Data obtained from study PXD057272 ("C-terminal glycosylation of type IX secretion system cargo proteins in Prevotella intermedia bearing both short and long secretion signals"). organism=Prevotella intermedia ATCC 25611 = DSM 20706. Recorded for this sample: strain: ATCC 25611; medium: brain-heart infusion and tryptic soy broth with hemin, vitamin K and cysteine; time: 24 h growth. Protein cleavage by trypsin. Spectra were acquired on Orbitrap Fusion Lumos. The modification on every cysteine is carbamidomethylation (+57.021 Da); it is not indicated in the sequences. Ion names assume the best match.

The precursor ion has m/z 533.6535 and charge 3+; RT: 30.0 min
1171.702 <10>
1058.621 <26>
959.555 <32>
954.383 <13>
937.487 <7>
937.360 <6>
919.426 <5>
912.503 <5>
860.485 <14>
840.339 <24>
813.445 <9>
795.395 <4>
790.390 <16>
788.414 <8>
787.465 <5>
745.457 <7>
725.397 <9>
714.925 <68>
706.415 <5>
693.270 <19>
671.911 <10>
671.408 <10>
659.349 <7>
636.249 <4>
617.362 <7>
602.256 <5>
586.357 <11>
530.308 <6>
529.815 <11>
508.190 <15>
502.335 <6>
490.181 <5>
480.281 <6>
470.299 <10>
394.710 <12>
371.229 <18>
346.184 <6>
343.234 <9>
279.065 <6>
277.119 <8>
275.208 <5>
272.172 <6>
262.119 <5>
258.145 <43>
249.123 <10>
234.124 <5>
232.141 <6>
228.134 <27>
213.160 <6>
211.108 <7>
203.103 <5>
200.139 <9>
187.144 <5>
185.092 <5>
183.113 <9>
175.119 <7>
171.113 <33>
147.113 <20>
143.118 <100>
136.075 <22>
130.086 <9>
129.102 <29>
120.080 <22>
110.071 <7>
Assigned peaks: [(147.113, "y1 +K"), (275.208, "y2 +K"), (502.335, "y4 +LN"), (617.362, "y5 +D"), (745.457, "y6 +K"), (860.485, "y7 +D"), (959.555, "y8 +V"), (480.281, "y8++"), (1058.621, "y9 +V"), (529.815, "y9++"), (1171.702, "y10 +I"), (586.357, "y10++"), (671.408, "y12++ +GL"), (714.925, "y13++ +S"), (171.113, "b2 +AV"), (258.145, "b3 +S"), (129.102, "y1-H2O"), (130.086, "y1-NH3"), (706.415, "y13-NH3++"), (143.118, "a2"), (200.139, "int(LN-CO)"), (213.160, "int(IV)"), (228.134, "int(LN)"), (371.229, "int(SGLI)"), (671.911, "y12++ isotope")]
Best match: AVSGLIVVDKDLNKK 99%
Mods: none
Monoisotopic mass: 1597.9403 Da
Precursor mass error: -1.0 ppm
Residues the ladder does not order: A1-V2, G4-L5, L12-N13
Another precursor seems to contribute: FEMEQNLR, 2+, precursor 533.75. Ions: y1 175.119, b2 277.119, y4 530.308, y5 659.349, y6 790.390, y7 919.426